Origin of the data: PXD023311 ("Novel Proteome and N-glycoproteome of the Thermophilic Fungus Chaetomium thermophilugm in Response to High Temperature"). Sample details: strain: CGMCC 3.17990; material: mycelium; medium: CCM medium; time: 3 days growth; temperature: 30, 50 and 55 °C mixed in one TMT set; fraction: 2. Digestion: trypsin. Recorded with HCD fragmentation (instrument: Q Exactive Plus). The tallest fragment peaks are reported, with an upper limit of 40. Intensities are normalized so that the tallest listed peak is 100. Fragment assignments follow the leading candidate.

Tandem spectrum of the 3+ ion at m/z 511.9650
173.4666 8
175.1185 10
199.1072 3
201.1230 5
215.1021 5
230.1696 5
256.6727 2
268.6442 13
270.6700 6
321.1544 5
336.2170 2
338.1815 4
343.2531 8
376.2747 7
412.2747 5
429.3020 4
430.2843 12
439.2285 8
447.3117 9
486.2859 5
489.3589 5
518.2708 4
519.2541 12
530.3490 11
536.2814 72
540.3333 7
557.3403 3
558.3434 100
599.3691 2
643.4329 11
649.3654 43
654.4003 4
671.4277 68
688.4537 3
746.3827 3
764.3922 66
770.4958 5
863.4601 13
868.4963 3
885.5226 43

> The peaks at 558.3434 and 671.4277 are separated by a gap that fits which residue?
A gap of 113.0843 fits leucine or isoleucine (L/I), residue mass 113.0841.

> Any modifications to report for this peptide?
Yes, list a TMT 6/10/11-plex tag on the N-terminus.

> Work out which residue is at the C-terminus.
Arginine (R).

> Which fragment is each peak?
175.1185 (y1 +R), 338.1815 (y2 +Y), 439.2285 (y3 +T), 536.2814 (y4 +P), 268.6442 (y4++), 649.3654 (y5 +L), 764.3922 (y6 +D), 863.4601 (y7 +V), 343.2531 (b1 +(+229.16)-L), 430.2843 (b2 +S), 558.3434 (b3 +Q), 671.4277 (b4 +L), 770.4958 (b5 +V), 885.5226 (b6 +D), 321.1544 (y2-NH3), 518.2708 (y4-H2O), 519.2541 (y4-NH3), 746.3827 (y6-H2O), 412.2747 (b2-H2O), 540.3333 (b3-H2O), 654.4003 (b4-NH3), 868.4963 (b6-NH3), 530.3490 (a3), 643.4329 (a4), 199.1072 (int. PT), 215.1021 (int. VD), 230.1696 (cleaved tag)

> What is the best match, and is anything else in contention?
(+229.16)-LSQLVDLPTYR
Match confidence: 99%

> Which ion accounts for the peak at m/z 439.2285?
The ion observed at m/z 439.2285 is y3. It represents the last 3 residues (TYR), charge 1+.

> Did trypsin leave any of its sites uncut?
Zero.